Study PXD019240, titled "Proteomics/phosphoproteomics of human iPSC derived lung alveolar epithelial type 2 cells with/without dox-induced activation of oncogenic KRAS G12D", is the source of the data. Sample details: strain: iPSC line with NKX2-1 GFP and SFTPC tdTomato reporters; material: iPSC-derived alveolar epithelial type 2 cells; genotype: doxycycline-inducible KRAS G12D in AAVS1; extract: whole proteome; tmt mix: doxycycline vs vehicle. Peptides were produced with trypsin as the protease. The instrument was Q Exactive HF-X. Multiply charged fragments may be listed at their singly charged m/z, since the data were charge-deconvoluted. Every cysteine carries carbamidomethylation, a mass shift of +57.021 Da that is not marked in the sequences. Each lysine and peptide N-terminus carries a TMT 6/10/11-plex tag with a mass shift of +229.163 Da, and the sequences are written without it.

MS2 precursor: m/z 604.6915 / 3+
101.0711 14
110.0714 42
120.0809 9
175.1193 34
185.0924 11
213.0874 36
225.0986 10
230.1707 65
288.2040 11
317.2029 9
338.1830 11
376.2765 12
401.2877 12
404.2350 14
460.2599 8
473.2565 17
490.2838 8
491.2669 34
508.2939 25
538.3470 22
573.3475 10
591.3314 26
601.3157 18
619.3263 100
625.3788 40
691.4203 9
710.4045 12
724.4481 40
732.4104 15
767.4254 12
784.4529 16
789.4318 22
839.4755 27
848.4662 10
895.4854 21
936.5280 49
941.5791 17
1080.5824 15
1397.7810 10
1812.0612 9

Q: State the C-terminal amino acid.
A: K, lysine.

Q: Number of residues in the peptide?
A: 12 residues long.

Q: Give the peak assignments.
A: [(101.07, "immonium Q"), (110.07, "immonium H"), (230.17, "cleaved tag"), (376.28, "y1"), (460.26, "b2"), (573.35, "b3"), (691.42, "y4"), (710.40, "b4"), (767.43, "b5"), (895.49, "b6"), (1812.06, "precursor")]

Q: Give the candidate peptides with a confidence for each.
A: TELHGQLISVEK (prob. 99%)

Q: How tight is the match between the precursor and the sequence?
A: Referenced to the computed m/z of 604.6926, the error is -1.7 ppm.

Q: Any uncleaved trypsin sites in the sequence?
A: Count: 0.

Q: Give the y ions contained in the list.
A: y1 and y4.

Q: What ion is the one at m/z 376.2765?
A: m/z 376.2765 is labelled y1, which refers to the last residue (K), charge 1+.